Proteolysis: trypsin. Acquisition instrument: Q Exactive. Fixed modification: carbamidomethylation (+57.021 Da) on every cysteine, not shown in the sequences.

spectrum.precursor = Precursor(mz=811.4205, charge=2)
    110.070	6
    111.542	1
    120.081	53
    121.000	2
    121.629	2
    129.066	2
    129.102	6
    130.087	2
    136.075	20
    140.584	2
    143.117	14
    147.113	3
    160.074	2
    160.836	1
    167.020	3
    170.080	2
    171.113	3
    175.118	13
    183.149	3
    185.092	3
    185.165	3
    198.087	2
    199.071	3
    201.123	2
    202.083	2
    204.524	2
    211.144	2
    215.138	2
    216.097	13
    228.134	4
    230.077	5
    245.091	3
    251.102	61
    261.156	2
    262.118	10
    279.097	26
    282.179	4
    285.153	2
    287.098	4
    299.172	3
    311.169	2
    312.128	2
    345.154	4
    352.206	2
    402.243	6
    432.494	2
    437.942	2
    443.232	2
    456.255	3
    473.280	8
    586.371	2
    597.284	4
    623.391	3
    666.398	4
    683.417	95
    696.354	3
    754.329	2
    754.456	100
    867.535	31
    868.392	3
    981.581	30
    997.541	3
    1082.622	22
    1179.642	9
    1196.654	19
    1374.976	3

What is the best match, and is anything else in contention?
DYFNTNIAPLAGGIR
Est. probability: 99%
Other possibilities: none in contention

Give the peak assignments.
ion	m/z
y8	754.456
y7	683.417
a2	251.102
F immonium	120.081
y9	867.535
y10	981.581
b2	279.097
y11	1082.622
Y immonium	136.075
y12	1196.654
int. GI-CO	143.117
y1	175.118
int. NT	216.097
int. FN	262.118
y12-NH3	1179.642
y5	473.280
y4	402.243
int. NI	228.134
int. IAP	282.179
y7-NH3	666.398
int. GI	171.113
y5-NH3	456.255
int. NIA	299.172
b7	868.392
int. PL-CO	183.149
int. PL	211.144
int. NT-H2O	198.087
y6	586.371
int. AG	129.066

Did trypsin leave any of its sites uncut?
Count: 0.

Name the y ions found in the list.
y1, y4, y5, y6, y7, y8, y9, y10, y11 and y12.

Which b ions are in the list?
b2 and b7.